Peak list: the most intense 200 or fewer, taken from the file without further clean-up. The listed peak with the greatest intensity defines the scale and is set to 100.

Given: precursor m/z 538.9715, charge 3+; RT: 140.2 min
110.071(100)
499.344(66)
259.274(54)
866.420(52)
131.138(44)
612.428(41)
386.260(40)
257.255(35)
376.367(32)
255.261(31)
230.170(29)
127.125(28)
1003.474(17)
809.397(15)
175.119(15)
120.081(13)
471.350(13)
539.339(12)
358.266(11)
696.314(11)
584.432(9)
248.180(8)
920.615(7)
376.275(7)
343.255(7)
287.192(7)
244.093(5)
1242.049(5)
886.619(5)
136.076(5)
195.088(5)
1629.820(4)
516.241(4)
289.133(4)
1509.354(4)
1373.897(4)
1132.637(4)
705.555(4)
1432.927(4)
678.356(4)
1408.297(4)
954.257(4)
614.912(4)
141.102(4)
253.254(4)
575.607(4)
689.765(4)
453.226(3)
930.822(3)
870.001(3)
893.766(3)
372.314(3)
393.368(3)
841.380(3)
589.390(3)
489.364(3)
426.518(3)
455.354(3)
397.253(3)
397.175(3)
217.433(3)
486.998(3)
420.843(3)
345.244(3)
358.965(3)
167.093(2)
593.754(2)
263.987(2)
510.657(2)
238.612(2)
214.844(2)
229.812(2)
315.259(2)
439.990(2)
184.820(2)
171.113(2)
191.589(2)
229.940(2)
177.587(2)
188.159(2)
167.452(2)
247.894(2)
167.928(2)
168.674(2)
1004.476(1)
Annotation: {"110.071": "H immonium", "120.081": "F immonium", "127.125": "reporter ion", "131.138": "reporter ion", "167.093": "internal HG-CO", "171.113": "internal GL", "175.119": "y1", "195.088": "internal HG", "230.170": "cleaved tag", "244.093": "internal NE", "287.192": "b1", "289.133": "y2-NH3", "358.266": "a2", "386.260": "b2", "453.226": "y3", "471.350": "a3", "499.344": "b3", "584.432": "a4", "612.428": "b4", "696.314": "y5", "809.397": "y6", "866.420": "y7", "1003.474": "y8", "1004.476": "y8 M+1"}
What it could be:
1. [+229.1629]-GVLIHGLNEFMR (prob. 99%)
Mods: a TMT 6/10/11-plex tag on the N-terminus
Precursor mass error: +0.7 ppm
Matched intensity: 60%
Bonds covered: 9 of 11
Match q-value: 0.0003
Organism: Mytilus galloprovincialis
Observed mass: 1613.893 Da

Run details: Sample organism: Mytilus galloprovincialis. Sample conditions: run type: fraction series; material: gills; mixed conditions: control, solvent control (acetone) and TDCPP 10 µg/L at 7 and 28 days; extract: high pH reversed-phase peptide fraction; fraction: fraction 8. The peptides result from digestion with trypsin. The instrument used was LTQ Orbitrap Elite.